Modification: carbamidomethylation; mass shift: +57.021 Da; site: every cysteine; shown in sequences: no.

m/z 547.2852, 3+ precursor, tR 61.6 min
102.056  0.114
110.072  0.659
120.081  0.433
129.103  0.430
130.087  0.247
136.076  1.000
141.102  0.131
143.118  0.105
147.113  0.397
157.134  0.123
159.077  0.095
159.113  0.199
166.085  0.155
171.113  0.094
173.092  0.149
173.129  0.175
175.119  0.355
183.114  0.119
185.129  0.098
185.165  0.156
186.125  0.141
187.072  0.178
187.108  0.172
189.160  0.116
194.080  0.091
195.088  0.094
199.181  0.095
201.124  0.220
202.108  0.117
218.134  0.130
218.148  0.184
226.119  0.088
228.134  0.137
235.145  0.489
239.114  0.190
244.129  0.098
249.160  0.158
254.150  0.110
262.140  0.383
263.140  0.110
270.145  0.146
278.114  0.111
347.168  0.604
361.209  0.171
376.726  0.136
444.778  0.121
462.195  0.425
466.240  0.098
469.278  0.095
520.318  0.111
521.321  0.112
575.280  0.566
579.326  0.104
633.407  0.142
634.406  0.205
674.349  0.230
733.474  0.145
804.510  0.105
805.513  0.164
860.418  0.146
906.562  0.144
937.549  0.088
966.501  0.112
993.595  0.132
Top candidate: HK(+114.04)SLSLGEVLDGDR (confidence 90%)
PTMs: a diglycine remnant of ubiquitin on K2
Calculated monoisotopic mass: 1638.8325 Da
Error: +0.7 ppm
Bonds covered: 6 of 13
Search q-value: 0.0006
Protein match: Transmembrane 9 superfamily member 1 (TM9SF1, O15321)
Observed mass: 1638.834 Da
Stretches of unproven order: H1-L6, G7-E8, G12-D13
Assigned peaks:
175.119	y(1)
347.168	y(3)
462.195	y(4)
575.280	y(5)
674.349	y(6)
860.418	y(8)
966.501	b(8)
102.056	Imm-E
110.072	Imm-H

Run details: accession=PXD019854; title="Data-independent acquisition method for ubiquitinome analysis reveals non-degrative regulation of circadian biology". Organism of origin: Homo sapiens. The sample: strain: U2OS; material: cells; treatment: MG132 (proteasome inhibitor); dose: 10 µM; time: 4 h; medium: DMEM with 10% fetal bovine serum; extract: diGly (K-ε-GG) antibody enrichment; fraction: pool P1. The protease here was trypsin. Mass spectrometer: Q Exactive. Fragmentation method: HCD.